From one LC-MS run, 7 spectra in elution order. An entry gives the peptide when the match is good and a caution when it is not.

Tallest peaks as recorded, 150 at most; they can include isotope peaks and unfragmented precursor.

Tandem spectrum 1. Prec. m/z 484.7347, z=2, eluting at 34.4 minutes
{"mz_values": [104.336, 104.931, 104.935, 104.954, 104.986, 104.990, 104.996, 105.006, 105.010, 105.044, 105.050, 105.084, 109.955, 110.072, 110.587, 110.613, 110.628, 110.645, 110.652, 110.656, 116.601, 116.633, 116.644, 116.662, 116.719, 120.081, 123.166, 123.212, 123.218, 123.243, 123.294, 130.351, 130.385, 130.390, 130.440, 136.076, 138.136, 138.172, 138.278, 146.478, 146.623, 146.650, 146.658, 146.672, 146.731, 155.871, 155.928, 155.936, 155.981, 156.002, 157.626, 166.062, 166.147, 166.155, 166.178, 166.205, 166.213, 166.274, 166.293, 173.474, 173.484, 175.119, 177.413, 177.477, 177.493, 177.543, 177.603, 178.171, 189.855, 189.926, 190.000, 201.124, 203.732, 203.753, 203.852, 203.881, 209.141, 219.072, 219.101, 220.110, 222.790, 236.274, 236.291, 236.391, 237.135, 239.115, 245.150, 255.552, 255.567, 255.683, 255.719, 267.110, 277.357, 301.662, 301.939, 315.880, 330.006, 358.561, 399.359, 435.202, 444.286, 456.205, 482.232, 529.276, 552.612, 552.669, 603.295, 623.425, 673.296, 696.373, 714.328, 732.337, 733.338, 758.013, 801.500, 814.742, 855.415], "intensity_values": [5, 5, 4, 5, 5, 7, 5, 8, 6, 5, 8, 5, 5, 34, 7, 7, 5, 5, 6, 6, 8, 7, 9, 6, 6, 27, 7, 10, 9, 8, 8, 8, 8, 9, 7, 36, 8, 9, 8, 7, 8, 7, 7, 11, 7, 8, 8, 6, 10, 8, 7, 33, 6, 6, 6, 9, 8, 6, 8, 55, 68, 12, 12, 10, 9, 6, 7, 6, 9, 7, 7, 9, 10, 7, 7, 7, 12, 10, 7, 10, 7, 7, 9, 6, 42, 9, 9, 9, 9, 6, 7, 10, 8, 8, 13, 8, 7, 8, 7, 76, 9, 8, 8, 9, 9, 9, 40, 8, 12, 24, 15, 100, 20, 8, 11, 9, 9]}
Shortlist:
- VHEMERPA, probability 0.85
- anything else, probability 0.15
Precursor mass error: +0.3 ppm | Intensity explained: 25% | Species: Nitratidesulfovibrio vulgaris | Residues the ladder does not order: M4-A8
Fragment matches: {"603.295": "y5", "732.337": "y6", "435.202": "y7++", "237.135": "b2", "714.328": "y6-H2O", "209.141": "a2", "110.072": "Imm-H", "733.338": "y6 13C"}

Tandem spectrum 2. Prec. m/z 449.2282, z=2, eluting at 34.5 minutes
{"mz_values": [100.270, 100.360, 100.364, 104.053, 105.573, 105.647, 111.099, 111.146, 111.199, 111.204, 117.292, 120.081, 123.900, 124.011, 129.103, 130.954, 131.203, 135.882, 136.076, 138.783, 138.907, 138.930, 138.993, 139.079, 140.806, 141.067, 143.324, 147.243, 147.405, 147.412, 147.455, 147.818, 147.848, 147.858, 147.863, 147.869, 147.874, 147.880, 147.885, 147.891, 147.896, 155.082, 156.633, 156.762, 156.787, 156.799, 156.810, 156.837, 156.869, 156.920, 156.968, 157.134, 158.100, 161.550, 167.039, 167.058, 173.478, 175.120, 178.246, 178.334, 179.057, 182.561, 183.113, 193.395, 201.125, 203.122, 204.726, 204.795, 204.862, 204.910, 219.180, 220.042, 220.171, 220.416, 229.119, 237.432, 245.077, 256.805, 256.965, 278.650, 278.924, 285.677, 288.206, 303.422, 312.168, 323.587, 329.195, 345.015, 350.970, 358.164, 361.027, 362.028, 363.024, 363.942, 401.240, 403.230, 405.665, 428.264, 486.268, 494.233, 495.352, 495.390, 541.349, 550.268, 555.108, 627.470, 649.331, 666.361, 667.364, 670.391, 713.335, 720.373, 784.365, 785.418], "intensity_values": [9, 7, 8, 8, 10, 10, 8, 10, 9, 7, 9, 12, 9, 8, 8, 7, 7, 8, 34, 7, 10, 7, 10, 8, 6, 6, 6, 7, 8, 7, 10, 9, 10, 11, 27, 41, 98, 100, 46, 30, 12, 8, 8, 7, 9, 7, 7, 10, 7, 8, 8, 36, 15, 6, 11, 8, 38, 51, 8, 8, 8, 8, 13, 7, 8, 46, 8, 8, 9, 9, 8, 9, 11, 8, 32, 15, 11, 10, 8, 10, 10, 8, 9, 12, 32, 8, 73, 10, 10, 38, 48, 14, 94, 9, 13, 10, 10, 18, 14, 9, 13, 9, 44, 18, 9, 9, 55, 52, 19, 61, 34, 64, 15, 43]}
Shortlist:
- IAYM(ox)LDR, probability 0.90
Precursor mass error: -0.8 ppm | Intensity explained: 16% | Species: Nitratidesulfovibrio vulgaris | Residues the ladder does not order: L5-D6
Fragment matches: {"175.120": "y1", "403.230": "y3", "550.268": "y4", "713.335": "y5", "784.365": "y6", "486.268": "y4-CH4SO", "649.331": "y5-CH4SO", "720.373": "y6-CH4SO", "157.134": "a2", "104.053": "Imm-M", "136.076": "Imm-Y"}
Probably co-isolated: LDELVPGR, 2+, precursor 449.75. Ions: b2 229.119, y3 329.195, b3 358.164, y4 428.264, y5 541.349, b6 667.364, y6 670.391, y7 785.418

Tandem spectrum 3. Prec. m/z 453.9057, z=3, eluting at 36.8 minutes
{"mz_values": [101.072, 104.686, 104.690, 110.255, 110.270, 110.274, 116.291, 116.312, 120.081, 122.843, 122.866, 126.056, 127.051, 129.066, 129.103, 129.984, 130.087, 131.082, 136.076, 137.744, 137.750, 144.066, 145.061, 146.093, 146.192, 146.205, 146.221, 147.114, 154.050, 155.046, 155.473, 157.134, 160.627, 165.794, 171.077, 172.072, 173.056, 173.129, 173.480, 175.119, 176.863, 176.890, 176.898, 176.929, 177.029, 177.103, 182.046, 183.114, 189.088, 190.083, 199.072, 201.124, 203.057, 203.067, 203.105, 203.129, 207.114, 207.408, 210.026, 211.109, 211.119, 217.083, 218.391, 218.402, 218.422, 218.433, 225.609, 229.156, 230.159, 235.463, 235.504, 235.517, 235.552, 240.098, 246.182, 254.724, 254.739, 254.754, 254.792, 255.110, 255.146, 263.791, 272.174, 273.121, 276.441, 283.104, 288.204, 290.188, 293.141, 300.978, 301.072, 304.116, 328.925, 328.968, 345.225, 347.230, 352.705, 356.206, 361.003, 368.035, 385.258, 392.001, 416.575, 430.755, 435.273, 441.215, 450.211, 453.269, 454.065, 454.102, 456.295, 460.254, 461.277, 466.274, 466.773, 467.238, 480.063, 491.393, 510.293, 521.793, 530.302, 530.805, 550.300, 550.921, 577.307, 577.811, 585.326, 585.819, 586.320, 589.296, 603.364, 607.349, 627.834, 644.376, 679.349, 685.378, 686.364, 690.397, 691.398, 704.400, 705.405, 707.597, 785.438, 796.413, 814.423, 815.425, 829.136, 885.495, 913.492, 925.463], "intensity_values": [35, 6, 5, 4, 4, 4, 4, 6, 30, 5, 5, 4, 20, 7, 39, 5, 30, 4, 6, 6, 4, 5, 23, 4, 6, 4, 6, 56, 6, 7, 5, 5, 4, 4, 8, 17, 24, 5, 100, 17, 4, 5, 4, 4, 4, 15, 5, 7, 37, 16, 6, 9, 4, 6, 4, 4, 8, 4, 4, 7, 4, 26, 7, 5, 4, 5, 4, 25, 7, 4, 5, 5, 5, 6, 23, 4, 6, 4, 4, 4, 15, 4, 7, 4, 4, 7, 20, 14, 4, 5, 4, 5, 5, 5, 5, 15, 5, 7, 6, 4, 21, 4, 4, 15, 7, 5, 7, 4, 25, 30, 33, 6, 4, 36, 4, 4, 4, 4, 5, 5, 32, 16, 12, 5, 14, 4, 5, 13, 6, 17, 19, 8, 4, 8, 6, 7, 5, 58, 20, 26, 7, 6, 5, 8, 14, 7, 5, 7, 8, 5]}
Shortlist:
- DGQQARPPYTVK, probability 0.99
Precursor mass error: +0.7 ppm | Intensity explained: 31% | Species: Nitratidesulfovibrio vulgaris | Residues the ladder does not order: D1-G2
Fragment matches: {"147.114": "y1", "246.182": "y2", "347.230": "y3", "510.293": "y4", "607.349": "y5", "704.400": "y6", "352.705": "y6++", "430.755": "y7++", "466.274": "y8++", "530.302": "y9++", "173.056": "b2", "129.103": "y1-H2O", "130.087": "y1-NH3", "229.156": "y2-NH3", "521.793": "y9-NH3++", "585.326": "y10-H2O++", "585.819": "y10-NH3++", "155.046": "b2-H2O", "283.104": "b3-H2O", "145.061": "a2", "273.121": "a3", "356.206": "internal QAR", "101.072": "Imm-Q", "136.076": "Imm-Y", "230.159": "y2-NH3 13C", "466.773": "y8++ 13C", "530.805": "y9++ 13C", "586.320": "y10-NH3++ 13C", "705.405": "y6 13C"}

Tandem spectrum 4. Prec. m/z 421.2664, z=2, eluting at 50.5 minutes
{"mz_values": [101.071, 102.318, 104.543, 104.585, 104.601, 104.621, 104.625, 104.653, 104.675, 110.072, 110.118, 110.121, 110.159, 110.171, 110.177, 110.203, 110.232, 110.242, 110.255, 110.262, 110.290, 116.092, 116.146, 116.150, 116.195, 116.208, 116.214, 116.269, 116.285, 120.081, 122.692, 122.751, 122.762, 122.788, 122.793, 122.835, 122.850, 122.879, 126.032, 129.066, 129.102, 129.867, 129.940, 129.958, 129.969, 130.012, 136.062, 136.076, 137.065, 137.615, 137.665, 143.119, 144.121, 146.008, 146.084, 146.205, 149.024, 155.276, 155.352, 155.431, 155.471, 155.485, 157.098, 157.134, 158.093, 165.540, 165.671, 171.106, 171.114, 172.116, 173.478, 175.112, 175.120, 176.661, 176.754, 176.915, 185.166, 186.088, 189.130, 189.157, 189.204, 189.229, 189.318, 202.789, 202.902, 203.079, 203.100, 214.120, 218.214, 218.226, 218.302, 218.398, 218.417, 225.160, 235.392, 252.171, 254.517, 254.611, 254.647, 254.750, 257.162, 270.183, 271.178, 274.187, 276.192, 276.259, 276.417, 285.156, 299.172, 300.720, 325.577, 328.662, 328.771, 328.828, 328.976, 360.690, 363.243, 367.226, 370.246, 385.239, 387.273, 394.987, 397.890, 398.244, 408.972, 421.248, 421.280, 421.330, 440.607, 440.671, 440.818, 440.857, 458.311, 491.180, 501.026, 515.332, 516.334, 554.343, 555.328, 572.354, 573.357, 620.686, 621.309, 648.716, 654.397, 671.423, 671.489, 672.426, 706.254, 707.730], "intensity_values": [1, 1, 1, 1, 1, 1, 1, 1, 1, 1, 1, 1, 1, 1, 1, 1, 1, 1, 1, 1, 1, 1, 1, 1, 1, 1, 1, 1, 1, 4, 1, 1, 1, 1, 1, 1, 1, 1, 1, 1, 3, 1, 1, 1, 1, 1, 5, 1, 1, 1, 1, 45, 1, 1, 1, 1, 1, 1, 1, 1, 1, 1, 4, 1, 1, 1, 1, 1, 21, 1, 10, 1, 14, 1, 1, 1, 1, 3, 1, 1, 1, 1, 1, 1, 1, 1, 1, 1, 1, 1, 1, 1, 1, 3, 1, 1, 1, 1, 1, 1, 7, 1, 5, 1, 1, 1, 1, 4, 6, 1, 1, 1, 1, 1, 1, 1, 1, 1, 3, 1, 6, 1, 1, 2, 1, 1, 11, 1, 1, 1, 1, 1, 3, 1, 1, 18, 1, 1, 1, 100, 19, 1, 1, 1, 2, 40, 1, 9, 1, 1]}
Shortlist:
- GLVGGAIVR, probability 0.99
Precursor mass error: +0.1 ppm | Intensity explained: 71% | Species: Nitratidesulfovibrio vulgaris | Residues the ladder does not order: G1-L2
Fragment matches: {"175.120": "y1", "274.187": "y2", "387.273": "y3", "458.311": "y4", "515.332": "y5", "572.354": "y6", "671.423": "y7", "171.114": "b2", "270.183": "b3", "158.093": "y1-NH3", "257.162": "y2-NH3", "370.246": "y3-NH3", "555.328": "y6-NH3", "654.397": "y7-NH3", "252.171": "b3-H2O", "143.119": "a2", "101.071": "internal GA-CO", "129.066": "internal GA", "129.102": "internal VG-CO", "157.098": "internal VG", "186.088": "internal GGA", "214.120": "internal VGG", "285.156": "internal VGGA", "299.172": "internal GGAI", "144.121": "a2 13C", "172.116": "b2 13C", "516.334": "y5 13C", "573.357": "y6 13C", "672.426": "y7 13C"}

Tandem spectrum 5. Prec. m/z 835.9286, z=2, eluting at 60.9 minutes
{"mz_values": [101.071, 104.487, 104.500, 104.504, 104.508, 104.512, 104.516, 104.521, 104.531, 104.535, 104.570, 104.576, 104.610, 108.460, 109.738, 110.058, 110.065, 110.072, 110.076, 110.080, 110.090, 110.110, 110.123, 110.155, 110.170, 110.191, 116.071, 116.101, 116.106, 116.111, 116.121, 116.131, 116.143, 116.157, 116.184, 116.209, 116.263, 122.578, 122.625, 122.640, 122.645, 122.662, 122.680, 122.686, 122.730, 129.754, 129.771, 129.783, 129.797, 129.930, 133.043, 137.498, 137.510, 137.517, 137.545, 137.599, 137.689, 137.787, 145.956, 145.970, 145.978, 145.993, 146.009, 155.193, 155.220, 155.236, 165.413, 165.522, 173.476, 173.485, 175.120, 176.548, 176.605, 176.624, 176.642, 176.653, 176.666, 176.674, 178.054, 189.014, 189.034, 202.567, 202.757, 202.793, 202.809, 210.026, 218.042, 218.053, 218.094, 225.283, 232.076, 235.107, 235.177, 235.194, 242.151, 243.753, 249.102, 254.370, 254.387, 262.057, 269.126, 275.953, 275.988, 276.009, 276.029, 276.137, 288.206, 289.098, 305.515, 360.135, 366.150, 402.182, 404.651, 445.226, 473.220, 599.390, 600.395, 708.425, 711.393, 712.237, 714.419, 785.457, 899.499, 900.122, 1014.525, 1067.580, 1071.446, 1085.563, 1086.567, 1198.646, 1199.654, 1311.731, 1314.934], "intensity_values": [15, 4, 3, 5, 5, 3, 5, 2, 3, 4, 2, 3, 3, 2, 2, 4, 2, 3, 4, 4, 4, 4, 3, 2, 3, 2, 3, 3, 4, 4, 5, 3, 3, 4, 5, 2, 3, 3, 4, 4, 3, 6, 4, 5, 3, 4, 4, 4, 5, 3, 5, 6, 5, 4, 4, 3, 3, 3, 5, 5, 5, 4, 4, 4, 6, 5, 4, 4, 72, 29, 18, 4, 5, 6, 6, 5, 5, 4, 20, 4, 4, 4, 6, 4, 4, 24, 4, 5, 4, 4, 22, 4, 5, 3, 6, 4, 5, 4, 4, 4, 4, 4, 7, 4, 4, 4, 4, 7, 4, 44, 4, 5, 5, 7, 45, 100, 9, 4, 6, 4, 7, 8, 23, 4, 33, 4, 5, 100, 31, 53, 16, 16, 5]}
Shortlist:
- AC(cam)QLIADNADPTLIR, probability 0.99
Precursor mass error: -1.9 ppm | Intensity explained: 50% | Species: Nitratidesulfovibrio vulgaris | Residues the ladder does not order: A1-C2, P11-L13
Fragment matches: {"175.120": "y1", "288.206": "y2", "599.390": "y5", "714.419": "y6", "785.457": "y7", "899.499": "y8", "1014.525": "y9", "1085.563": "y10", "1198.646": "y11", "1311.731": "y12", "232.076": "b2", "360.135": "b3", "473.220": "b4", "711.393": "y13-H2O++", "445.226": "a4", "242.151": "internal QL", "289.098": "internal C(cam)Q", "402.182": "internal C(cam)QL", "101.071": "Imm-Q", "133.043": "Imm-C(cam)", "600.395": "y5 13C", "1086.567": "y10 13C", "1199.654": "y11 13C"}

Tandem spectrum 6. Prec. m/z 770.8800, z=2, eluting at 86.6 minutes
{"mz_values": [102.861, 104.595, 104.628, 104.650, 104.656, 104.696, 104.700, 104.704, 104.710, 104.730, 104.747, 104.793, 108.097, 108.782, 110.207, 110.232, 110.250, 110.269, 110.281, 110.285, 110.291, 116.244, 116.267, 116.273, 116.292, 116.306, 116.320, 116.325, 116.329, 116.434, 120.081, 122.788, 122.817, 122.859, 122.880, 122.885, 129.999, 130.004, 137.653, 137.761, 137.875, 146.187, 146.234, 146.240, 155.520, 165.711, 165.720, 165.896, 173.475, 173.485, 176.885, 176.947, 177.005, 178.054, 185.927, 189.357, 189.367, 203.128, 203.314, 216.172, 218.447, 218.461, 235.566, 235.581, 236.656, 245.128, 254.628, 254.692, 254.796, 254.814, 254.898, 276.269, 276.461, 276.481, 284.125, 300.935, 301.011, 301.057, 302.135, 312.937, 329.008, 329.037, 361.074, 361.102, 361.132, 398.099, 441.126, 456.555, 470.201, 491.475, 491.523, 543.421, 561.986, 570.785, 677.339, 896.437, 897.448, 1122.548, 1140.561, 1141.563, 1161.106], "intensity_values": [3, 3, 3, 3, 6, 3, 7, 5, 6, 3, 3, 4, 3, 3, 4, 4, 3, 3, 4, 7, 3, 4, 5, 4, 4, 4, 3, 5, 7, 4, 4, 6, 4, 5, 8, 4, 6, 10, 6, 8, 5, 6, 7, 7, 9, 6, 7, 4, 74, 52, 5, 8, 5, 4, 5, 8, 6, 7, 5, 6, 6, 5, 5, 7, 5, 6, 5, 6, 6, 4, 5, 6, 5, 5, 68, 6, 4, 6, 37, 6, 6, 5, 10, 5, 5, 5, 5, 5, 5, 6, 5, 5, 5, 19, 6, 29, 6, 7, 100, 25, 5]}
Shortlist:
- DSVVPFGFIDETSK, probability 0.60
- anything else, probability 0.40
Fragment matches: {"896.437": "y8", "1140.561": "y10", "570.785": "y10++", "302.135": "b3", "1122.548": "y10-H2O", "284.125": "b3-H2O", "120.081": "Imm-F", "897.448": "y8 13C", "1141.563": "y10 13C"}

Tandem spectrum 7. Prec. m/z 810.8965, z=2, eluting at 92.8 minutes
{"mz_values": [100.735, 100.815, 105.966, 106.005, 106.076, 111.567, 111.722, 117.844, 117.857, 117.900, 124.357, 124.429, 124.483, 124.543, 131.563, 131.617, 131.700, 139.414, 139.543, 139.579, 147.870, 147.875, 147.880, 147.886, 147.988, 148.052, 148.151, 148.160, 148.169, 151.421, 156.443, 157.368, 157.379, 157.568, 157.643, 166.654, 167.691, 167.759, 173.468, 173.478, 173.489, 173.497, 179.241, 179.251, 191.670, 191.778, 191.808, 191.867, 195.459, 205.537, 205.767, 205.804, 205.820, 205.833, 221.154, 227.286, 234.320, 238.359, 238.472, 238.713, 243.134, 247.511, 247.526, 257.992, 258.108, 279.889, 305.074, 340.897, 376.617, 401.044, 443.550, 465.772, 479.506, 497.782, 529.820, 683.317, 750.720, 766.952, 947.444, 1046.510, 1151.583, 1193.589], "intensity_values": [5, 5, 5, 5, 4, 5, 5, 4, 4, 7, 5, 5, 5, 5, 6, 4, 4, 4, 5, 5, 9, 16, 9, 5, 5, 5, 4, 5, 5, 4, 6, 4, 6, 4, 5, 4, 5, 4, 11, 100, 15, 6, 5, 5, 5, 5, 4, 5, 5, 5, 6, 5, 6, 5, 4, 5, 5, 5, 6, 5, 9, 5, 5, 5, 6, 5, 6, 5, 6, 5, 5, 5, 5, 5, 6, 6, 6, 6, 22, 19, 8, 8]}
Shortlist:
- IGEQFVDSLADAAER, probability 0.60
- anything else, probability 0.40
Fragment matches: {"947.444": "y9", "1046.510": "y10", "1193.589": "y11"}

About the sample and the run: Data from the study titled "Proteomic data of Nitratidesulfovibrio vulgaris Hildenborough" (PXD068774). The sample material stems from Nitratidesulfovibrio vulgaris str. Hildenborough. The digestion used trypsin. The spectra come from Orbitrap Fusion, and fragmentation was by HCD.